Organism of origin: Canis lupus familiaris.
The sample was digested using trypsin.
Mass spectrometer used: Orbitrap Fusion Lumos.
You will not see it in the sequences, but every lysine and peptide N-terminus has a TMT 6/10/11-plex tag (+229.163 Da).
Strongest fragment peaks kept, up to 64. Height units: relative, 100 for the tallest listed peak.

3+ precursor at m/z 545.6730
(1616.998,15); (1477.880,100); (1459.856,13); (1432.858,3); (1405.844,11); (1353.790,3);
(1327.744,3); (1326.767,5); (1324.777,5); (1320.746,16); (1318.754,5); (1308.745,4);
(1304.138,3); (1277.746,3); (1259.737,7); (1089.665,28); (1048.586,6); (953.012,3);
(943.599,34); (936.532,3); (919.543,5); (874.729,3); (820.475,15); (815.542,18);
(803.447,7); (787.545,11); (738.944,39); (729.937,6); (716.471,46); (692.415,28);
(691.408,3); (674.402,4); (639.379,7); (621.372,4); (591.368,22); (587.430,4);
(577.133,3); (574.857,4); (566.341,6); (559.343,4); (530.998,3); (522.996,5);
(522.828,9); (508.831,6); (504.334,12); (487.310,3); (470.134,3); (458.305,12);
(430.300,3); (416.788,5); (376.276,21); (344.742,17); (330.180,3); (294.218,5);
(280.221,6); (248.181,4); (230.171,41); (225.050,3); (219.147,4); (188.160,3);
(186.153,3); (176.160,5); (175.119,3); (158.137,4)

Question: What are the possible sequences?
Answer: KEVQTSQK 0.99

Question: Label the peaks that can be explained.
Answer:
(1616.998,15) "none"; (1477.880,100) "none"; (1459.856,13) "none"; (1432.858,3) "none"; (1405.844,11) "none"; (1353.790,3) "none";
(1327.744,3) "none"; (1326.767,5) "none"; (1324.777,5) "none"; (1320.746,16) "none"; (1318.754,5) "none"; (1308.745,4) "none";
(1304.138,3) "none"; (1277.746,3) "none"; (1259.737,7) "b7"; (1089.665,28) "none"; (1048.586,6) "y7"; (953.012,3) "none";
(943.599,34) "b4"; (936.532,3) "none"; (919.543,5) "y6"; (874.729,3) "none"; (820.475,15) "y5"; (815.542,18) "b3";
(803.447,7) "y5-NH3"; (787.545,11) "a3"; (738.944,39) "none"; (729.937,6) "none"; (716.471,46) "b2"; (692.415,28) "y4";
(691.408,3) "none"; (674.402,4) "y4-H2O"; (639.379,7) "none"; (621.372,4) "b7-H2O++"; (591.368,22) "y3"; (587.430,4) "b1";
(577.133,3) "none"; (574.857,4) "none"; (566.341,6) "b6++"; (559.343,4) "none"; (530.998,3) "none"; (522.996,5) "none";
(522.828,9) "b5++"; (508.831,6) "none"; (504.334,12) "y2"; (487.310,3) "y2-NH3"; (470.134,3) "none"; (458.305,12) "none";
(430.300,3) "none"; (416.788,5) "none"; (376.276,21) "y1"; (344.742,17) "none"; (330.180,3) "none"; (294.218,5) "b1++";
(280.221,6) "none"; (248.181,4) "none"; (230.171,41) "intact tag"; (225.050,3) "none"; (219.147,4) "none"; (188.160,3) "none";
(186.153,3) "none"; (176.160,5) "none"; (175.119,3) "none"; (158.137,4) "none"

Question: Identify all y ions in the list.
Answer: y1, y2, y3, y4, y5, y6 and y7.

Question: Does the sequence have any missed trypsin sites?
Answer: 1 left uncut: after K1.

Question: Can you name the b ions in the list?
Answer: b1, b2, b3, b4, b5, b6 and b7.